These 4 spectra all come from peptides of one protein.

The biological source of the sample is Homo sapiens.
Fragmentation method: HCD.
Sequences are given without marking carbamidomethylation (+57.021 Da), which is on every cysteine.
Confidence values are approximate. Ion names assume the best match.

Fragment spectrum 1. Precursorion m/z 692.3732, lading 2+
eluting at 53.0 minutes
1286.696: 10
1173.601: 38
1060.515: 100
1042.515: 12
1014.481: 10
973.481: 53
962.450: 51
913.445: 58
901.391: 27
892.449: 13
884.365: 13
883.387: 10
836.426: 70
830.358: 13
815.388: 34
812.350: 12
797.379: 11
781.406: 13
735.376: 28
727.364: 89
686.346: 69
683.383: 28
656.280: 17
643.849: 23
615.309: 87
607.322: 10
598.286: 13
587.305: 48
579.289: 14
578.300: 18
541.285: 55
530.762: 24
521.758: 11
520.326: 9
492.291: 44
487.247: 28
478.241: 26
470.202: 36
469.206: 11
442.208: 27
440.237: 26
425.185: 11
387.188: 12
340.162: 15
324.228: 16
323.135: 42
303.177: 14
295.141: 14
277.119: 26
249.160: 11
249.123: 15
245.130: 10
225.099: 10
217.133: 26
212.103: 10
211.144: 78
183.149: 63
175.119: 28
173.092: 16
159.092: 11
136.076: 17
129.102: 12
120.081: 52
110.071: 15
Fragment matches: 175.12 (y1 +R); 492.29 (y4 +FLG); 607.32 (y5 +D); 735.38 (y6 +Q); 836.43 (y7 +T); 973.48 (y8 +H); 487.25 (y8^2); 1060.52 (y9 +S); 530.76 (y9^2); 1173.60 (y10 +L); 587.31 (y10^2); 1286.70 (y11 +L); 643.85 (y11^2); 211.14 (b2 +PL); 324.23 (b3 +L); 892.45 (b8); 478.24 (y8-18^2); 1042.52 (y9-18); 521.76 (y9-18^2); 578.30 (y10-18^2); 183.15 (a2); 225.10 (int. SH); 110.07 (Imm-H); 120.08 (Imm-F)
Best hit: PLLSHTQDFLGR - 99%

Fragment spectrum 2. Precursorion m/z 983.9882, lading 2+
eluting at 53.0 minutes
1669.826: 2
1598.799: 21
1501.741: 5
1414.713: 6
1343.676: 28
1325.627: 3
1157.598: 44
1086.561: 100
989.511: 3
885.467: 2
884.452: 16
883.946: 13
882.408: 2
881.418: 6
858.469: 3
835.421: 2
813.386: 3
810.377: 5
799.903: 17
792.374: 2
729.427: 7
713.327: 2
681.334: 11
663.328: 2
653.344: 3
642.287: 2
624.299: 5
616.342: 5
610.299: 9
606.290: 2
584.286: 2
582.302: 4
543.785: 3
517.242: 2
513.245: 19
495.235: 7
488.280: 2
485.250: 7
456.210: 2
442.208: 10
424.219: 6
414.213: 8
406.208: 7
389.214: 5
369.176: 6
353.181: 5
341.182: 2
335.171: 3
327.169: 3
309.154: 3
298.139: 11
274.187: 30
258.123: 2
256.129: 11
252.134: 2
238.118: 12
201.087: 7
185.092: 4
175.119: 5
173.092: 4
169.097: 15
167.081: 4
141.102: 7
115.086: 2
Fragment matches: 175.12 (y1 +R); 274.19 (y2 +V); 389.21 (y3 +D); 488.28 (y4 +V); 616.34 (y5 +Q); 729.43 (y6 +L); 858.47 (y7 +E); 989.51 (y8 +M); 1086.56 (y9 +P); 543.79 (y9^2); 1157.60 (y10 +A); 1343.68 (y11 +W); 1414.71 (y12 +A); 1501.74 (y13 +S); 1598.80 (y14 +P); 799.90 (y14^2); 1669.83 (y15 +A); 835.42 (y15^2); 883.95 (y16^2 +P); 201.09 (b2 +AE); 298.14 (b3 +P); 369.18 (b4 +A); 624.30 (b7 +PSA); 810.38 (b8 +W); 881.42 (b9 +A); 606.29 (b7-18); 792.37 (b8-18); 173.09 (a2); 341.18 (a4); 141.10 (int. PA-28); 167.08 (int. PS-18); 169.10 (int. PA); 185.09 (int. PS); 238.12 (int. APS-18); 256.13 (int. APS); 258.12 (int. AW); 327.17 (int. APSA); 353.18 (int. PAPS); 424.22 (int. PAPSA); 442.21 (int. PSAW); 513.25 (int. PSAWA); 610.30 (int. PAPSAW); 884.45 (y16^2+i)
Best hit: AEPAPSAWAPMELQVDVR - 99%

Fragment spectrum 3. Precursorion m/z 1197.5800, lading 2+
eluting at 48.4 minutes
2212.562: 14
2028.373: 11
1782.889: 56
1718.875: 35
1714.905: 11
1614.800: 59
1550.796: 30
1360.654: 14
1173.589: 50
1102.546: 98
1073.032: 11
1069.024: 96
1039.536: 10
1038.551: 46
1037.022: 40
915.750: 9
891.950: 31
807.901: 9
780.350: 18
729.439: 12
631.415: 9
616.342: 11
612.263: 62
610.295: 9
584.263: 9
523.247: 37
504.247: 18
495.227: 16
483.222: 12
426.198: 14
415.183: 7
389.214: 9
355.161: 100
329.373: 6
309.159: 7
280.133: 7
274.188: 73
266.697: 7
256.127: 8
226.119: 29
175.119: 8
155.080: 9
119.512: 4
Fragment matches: 175.12 (y1 +R); 274.19 (y2 +V); 389.21 (y3 +D); 616.34 (y5 +QV); 1102.55 (y9); 1173.59 (y10 +A); 1614.80 (y14); 807.90 (y14^2); 1782.89 (y16 +PA); 891.95 (y16^2); 1069.02 (y20^2); 355.16 (b4); 483.22 (b6 +GA); 612.26 (b7 +E); 780.35 (b9 +PA); 1550.80 (y14-64); 1037.02 (y20-64^2); 155.08 (int. PG); 226.12 (int. APG); 256.13 (int. APS); 610.30 (int. PAPSAW)
Best hit: GEAPGAEPAPSAWAPM[+15.9949]ELQVDVR - 90%

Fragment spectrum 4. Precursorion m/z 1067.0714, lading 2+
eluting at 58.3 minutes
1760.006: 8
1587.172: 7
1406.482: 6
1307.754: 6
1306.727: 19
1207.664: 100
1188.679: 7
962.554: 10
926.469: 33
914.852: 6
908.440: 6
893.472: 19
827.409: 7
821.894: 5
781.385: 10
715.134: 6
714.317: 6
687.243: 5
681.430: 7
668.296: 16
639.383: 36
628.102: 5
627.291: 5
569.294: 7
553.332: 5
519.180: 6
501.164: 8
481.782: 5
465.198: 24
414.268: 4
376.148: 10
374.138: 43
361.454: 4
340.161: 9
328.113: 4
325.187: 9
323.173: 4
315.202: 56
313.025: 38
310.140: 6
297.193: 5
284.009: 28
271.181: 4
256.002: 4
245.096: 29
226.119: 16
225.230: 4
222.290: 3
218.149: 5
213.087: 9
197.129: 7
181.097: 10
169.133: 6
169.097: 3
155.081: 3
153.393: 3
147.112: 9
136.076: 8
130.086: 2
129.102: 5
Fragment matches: 147.11 (y1 +K); 218.15 (y2 +A); 315.20 (y3 +P); 414.27 (y4 +V); 639.38 (y6 +PQ); 1207.66 (y11); 1306.73 (y12 +V); 1760.01 (y17); 245.10 (b2 +PM[+15.9949]); 374.14 (b3 +E); 627.29 (b6 +PVG); 714.32 (b7 +S); 827.41 (b8 +L); 926.47 (b9 +V); 129.10 (y1-18); 130.09 (y1-17); 297.19 (y3-18); 181.10 (b2-64); 310.14 (b3-64); 908.44 (b9-18); 169.10 (int. PA); 169.13 (int. PV-28); 197.13 (int. PV); 226.12 (int. QP); 325.19 (int. PQV); 553.33 (int. PVGSLV); 569.29 (int. PTLEQ)
Best hit: PM[+15.9949]EPVGSLVPTLEQPQVPAK - 99%

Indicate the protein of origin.
Killer cell lectin-like receptor subfamily G member 2 (KLRG2, A4D1S0).

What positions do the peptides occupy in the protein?
PMEPVGSLVPTLEQPQVPAK (18-37), GEAPGAEPAPSAWAPMELQVDVR (107-129), AEPAPSAWAPMELQVDVR (112-129), PLLSHTQDFLGR (329-340).

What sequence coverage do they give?
Together they cover 55 out of 409 residues (13%).